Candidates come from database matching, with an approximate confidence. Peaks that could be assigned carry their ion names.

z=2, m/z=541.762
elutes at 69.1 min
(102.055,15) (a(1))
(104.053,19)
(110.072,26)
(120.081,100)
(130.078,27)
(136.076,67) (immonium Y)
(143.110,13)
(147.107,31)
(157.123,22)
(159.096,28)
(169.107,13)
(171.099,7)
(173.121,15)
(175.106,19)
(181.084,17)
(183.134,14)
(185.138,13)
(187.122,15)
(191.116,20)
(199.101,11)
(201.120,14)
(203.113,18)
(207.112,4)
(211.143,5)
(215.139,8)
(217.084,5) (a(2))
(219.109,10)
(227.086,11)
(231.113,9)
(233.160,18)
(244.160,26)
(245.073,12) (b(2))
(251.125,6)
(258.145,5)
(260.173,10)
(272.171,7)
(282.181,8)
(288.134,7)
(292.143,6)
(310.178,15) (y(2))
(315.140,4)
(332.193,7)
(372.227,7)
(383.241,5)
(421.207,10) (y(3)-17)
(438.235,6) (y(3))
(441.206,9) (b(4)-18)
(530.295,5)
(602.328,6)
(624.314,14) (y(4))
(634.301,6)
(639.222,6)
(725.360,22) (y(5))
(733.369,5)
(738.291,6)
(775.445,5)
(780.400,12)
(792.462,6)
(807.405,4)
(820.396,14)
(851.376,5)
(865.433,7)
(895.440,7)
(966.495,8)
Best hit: EDITWQYK 99%
Modifications: none | Elemental formula: C50H71N11O16 | Calculated mass: 1081.5080 Da | Explained intensity: 20% | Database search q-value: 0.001

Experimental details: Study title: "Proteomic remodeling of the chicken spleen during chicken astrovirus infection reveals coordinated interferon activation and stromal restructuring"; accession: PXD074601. Species sampled: Gallus gallus. Recorded for this sample: strain: specific-pathogen-free White Leghorn; material: spleen; time: 4 days post-infection. Protein cleavage by trypsin. Acquisition instrument: Q Exactive.